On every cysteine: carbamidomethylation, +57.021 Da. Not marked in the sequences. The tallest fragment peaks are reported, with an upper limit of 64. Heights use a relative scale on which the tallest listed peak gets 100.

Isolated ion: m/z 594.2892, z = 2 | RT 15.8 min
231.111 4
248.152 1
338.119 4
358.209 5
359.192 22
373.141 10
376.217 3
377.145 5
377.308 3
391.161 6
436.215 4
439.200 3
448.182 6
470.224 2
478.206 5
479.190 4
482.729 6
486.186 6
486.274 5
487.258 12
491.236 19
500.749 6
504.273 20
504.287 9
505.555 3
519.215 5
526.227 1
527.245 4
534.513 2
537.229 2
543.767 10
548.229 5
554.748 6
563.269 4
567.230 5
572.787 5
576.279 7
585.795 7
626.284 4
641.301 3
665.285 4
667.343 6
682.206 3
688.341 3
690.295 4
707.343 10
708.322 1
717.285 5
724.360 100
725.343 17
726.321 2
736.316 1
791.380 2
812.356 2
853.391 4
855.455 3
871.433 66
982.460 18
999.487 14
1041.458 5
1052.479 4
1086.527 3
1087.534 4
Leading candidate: TSQFGYQQTK
Confidence: 99%
Not ruled out: none found
Modified residues: none
Elemental formula: C52H78N14O18
Calculated mass: 1186.5619 Da
Precursor error: +1.7 ppm
Backbone bonds with an ion: 8 of 9
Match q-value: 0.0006
Measured neutral mass: 1186.564 Da
Peptide ends: one end was not made by the enzyme
Order not fixed by the main ion series: Q8-T9
Fragment matches:
358.209  y(3)-H2O
359.192  y(3)-NH3
376.217  y(3)
436.215  y(7) 2+
486.274  y(4)-H2O
487.258  y(4)-NH3
491.236  y(8)-H2O 2+
504.273  y(4)
543.767  y(9) 2+
667.343  y(5)
707.343  y(6)-NH3
724.360  y(6)
812.356  b(7)
871.433  y(7)
982.460  y(8)-NH3
999.487  y(8)
1041.458  b(9)
1086.527  y(9)
1087.534  y(9) M+1

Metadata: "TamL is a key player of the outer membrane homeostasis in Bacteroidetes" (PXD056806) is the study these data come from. The sample was taken from Flavobacterium johnsoniae. Sample details: medium: CYE medium. Proteins were digested with trypsin. MS instrument: timsTOF Pro.